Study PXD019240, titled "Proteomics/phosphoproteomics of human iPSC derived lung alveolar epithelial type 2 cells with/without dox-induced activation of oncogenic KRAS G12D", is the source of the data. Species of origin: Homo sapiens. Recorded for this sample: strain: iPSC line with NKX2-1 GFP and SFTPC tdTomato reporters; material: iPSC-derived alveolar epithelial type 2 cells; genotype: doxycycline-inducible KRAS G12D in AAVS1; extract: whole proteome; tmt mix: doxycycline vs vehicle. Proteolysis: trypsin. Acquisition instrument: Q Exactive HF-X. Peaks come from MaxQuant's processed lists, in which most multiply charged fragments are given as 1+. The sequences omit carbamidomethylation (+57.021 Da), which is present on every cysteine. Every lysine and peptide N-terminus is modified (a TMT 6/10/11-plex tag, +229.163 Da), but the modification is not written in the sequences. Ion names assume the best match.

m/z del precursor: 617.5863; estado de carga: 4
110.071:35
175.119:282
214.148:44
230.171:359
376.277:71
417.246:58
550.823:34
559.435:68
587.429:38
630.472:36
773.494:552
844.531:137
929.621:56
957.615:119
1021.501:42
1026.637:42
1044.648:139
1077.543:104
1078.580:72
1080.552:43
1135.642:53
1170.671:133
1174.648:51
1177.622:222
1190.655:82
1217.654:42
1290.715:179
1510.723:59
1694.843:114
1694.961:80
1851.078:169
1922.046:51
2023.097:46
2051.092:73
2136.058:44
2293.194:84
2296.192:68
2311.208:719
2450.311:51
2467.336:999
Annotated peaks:
y(1) 175.119
cleaved tag 230.171
y(3) 417.246
a(1) 559.435
b(1) 587.429
a(2) 630.472
b(3) 773.494
b(4) 844.531
a(5) 929.621
b(5) 957.615
b(6)-H2O 1026.637
b(6) 1044.648
y(7) 1177.622
b(8) 1290.715
y(10) 1510.723
y(12) 1694.843
b(11) 1922.046
a(12) 2023.097
b(12) 2051.092
prec 2467.336
First choice: KADALSMDNCKELER
Match confidence: firm, 99%
Mods: only the fixed ones
Elemental formula: C95[13C]12H182N25[15N]3O33S2
Theoretical neutral mass: 2466.3179 Da
Cleavages seen: 9 of 14
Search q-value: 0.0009
From protein: DnaJ homolog subfamily B member 14 (DNAJB14, Q8TBM8)
Organism: Homo sapiens
Observed mass: 2466.316 Da
Stretches of unproven order: A2-D3, M7-D8, N9-K11, L13-E14